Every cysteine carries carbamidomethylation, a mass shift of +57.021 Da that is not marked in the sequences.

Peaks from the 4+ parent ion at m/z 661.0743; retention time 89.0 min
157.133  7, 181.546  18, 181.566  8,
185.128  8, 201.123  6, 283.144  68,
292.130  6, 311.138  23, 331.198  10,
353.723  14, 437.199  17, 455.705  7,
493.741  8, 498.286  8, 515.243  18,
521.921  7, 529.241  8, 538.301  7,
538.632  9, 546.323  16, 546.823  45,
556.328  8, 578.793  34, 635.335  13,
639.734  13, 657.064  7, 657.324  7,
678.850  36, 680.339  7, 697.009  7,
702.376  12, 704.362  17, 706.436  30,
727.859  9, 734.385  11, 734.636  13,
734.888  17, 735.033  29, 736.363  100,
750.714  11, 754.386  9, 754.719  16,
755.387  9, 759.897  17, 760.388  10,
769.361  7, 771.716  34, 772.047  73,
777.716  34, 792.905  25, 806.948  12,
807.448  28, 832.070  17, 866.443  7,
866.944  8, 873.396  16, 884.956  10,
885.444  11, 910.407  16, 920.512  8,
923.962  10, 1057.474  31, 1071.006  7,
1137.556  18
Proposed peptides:
1. FYQNNKDFIDSLGLLHEQNM(ox)AK, probability 99%
Mods: oxidation on M20 | Matched intensity: 50% | Bonds covered: 13 of 21 | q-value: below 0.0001 | From protein: Eukaryotic translation initiation factor 3 subunit M (Eif3m, Q99JX4)
Fragment assignments:
157.133  7 (?), 181.546  18 (?), 181.566  8 (?),
185.128  8 (?), 201.123  6 (y2-NH3), 283.144  68 (a2),
292.130  6 (int. YQ), 311.138  23 (b2), 331.198  10 (?),
353.723  14 (?), 437.199  17 (y7(2+)), 455.705  7 (b7(2+)),
493.741  8 (y8(2+)), 498.286  8 (?), 515.243  18 (?),
521.921  7 (?), 529.241  8 (b8(2+)), 538.301  7 (?),
538.632  9 (?), 546.323  16 (?), 546.823  45 (?),
556.328  8 (?), 578.793  34 (y10(2+)), 635.335  13 (y11(2+)),
639.734  13 (?), 657.064  7 (?), 657.324  7 (?),
678.850  36 (y12(2+)), 680.339  7 (?), 697.009  7 (y18(3+)),
702.376  12 (?), 704.362  17 (y13-CH4SO(2+)), 706.436  30 (?),
727.859  9 (y13-NH3(2+)), 734.385  11 (?), 734.636  13 (?),
734.888  17 (?), 735.033  29 (y19(3+)), 736.363  100 (y13(2+)),
750.714  11 (?), 754.386  9 (?), 754.719  16 (?),
755.387  9 (?), 759.897  17 (?), 760.388  10 (?),
769.361  7 (?), 771.716  34 (?), 772.047  73 (?),
777.716  34 (y20(3+)), 792.905  25 (y14(2+)), 806.948  12 (?),
807.448  28 (?), 832.070  17 (y21(3+)), 866.443  7 (y15(2+)),
866.944  8 (y15(2+) M+1), 873.396  16 (y7), 884.956  10 (b15(2+)),
885.444  11 (?), 910.407  16 (b7), 920.512  8 (?),
923.962  10 (y16(2+)), 1057.474  31 (b8), 1071.006  7 (?),
1137.556  18 (?)

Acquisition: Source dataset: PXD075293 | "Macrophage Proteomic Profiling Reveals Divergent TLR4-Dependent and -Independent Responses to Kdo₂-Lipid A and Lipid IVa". Sampled organism(s): Mus musculus. Experimental condition: strain: immortalized bone-marrow-derived macrophages (iBMDM); material: cells; genotype: wild type; treatment: Pam3CSK4 priming then transfected Kdo2-lipid A (double stimulation); time: 6 h priming then 24 h transfection. Proteolysis was carried out with trypsin. MS instrument: LTQ Orbitrap Elite | fragmentation: HCD.